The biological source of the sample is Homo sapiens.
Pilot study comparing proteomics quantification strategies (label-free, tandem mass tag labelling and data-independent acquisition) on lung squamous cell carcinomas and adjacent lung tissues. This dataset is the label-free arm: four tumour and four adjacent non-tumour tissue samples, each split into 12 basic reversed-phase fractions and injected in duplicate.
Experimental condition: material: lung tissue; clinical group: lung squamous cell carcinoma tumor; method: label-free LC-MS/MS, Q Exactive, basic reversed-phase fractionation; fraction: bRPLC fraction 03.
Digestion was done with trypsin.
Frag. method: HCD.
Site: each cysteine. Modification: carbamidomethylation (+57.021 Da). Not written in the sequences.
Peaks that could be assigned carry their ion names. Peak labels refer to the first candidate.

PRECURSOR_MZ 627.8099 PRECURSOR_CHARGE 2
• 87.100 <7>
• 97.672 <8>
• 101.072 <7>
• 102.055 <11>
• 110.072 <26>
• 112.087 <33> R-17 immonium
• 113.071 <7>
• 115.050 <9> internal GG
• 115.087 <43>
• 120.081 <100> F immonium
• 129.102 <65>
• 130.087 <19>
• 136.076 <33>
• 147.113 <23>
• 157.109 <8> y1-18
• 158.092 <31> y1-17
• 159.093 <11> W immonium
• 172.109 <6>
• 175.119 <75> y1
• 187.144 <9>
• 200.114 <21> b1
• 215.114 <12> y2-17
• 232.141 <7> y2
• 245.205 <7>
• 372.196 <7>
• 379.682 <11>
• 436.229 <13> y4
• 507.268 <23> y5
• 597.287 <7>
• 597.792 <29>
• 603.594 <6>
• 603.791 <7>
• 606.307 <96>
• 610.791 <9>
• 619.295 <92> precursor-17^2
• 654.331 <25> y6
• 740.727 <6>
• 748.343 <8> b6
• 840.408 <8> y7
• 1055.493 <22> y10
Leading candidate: [Carbamyl]-RGGTWFAGFGR
Certainty: 99%
Molecular formula: C57H79N19O14
Backbone bonds with an ion: 7 of 10
Taxon: Homo sapiens
Precursor neutral mass: 1253.605 Da
Order taken from the database: G2-T4, G8-F9